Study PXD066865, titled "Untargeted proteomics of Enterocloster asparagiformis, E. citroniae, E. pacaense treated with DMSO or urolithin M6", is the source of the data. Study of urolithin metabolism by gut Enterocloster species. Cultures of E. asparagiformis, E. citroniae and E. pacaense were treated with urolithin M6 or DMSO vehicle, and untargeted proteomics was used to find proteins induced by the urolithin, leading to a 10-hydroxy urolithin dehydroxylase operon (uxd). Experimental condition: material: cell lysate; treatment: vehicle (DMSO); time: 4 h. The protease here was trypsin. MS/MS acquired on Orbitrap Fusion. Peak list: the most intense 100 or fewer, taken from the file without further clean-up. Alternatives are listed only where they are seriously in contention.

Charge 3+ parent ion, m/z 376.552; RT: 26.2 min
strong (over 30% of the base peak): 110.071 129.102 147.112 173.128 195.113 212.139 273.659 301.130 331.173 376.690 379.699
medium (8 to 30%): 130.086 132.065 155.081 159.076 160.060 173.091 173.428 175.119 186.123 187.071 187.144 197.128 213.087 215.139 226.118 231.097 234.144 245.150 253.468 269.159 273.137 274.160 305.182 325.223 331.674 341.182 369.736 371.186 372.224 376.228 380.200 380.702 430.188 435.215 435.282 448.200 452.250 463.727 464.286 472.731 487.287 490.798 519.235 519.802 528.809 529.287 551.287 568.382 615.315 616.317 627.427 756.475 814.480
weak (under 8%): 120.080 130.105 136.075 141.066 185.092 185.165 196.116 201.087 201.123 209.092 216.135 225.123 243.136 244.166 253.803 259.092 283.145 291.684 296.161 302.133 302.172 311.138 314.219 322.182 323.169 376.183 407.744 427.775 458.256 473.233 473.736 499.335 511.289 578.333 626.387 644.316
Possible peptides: unknown